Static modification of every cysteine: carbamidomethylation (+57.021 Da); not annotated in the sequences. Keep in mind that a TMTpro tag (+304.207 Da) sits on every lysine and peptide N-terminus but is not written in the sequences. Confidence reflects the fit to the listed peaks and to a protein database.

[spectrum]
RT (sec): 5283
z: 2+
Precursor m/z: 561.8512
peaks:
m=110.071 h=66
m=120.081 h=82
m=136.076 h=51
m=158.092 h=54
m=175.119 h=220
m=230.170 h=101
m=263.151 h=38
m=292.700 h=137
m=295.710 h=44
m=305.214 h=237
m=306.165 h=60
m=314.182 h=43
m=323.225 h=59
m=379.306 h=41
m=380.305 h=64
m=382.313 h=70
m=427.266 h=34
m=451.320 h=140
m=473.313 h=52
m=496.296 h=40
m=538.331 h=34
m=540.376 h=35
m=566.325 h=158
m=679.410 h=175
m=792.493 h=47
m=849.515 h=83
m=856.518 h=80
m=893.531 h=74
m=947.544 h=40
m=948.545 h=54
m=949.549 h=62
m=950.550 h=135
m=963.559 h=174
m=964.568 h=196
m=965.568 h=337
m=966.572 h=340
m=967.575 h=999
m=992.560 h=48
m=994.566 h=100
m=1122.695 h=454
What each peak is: 120.081 (imm(F)), 158.092 (y1-17), 175.119 (y1), 305.214 (intact tag), 314.182 (y3-17), 427.266 (y4-17), 538.331 (a3), 566.325 (b3), 679.410 (b4), 792.493 (b5), 849.515 (b6), 1122.695 (prec)
Suggested sequence: GGFLLGVR, firm
PTMs: only the fixed ones | Formula: C46[13C]7H88N12[15N]2O12 | Theoretical neutral mass: 1121.6882 Da | Error: -0.3 ppm | Intensity explained: 31% | Cleavages seen: 5 of 7 | Protein's organism: Mus musculus | Termini: one end was not made by the enzyme

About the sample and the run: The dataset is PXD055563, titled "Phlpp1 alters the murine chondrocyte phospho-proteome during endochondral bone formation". Sample organism: Mus musculus. The digest was prepared with trypsin. Instrument | Orbitrap Fusion Lumos.